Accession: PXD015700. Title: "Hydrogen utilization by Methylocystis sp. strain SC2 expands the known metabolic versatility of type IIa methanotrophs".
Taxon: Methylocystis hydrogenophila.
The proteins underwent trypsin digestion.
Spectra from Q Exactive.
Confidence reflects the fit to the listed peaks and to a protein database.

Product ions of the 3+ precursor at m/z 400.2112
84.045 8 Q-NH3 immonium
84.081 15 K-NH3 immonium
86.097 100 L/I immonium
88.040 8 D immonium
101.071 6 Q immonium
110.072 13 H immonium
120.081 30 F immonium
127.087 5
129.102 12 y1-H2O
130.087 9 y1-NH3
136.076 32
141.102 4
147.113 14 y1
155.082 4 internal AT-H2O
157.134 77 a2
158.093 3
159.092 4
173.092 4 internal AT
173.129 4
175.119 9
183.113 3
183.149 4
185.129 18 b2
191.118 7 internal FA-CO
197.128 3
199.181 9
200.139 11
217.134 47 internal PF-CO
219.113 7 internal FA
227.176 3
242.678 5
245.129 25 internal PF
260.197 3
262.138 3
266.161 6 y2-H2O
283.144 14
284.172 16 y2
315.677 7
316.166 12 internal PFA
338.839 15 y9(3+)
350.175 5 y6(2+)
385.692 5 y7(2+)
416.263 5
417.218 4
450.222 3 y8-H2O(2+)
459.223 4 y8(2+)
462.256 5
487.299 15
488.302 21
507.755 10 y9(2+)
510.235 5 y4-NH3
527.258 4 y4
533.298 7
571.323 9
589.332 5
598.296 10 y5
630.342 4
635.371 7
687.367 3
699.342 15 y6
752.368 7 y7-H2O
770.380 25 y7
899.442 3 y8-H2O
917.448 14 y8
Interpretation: ALPFATAQDHK (0.99)
Formula: C54H83N15O16; Monoisotopic mass: 1197.6142 Da; Precursor mass error: -2.0 ppm; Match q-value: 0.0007; Measured neutral mass: 1197.612 Da; Order not fixed by the main ion series: A1-L2, Q8-D9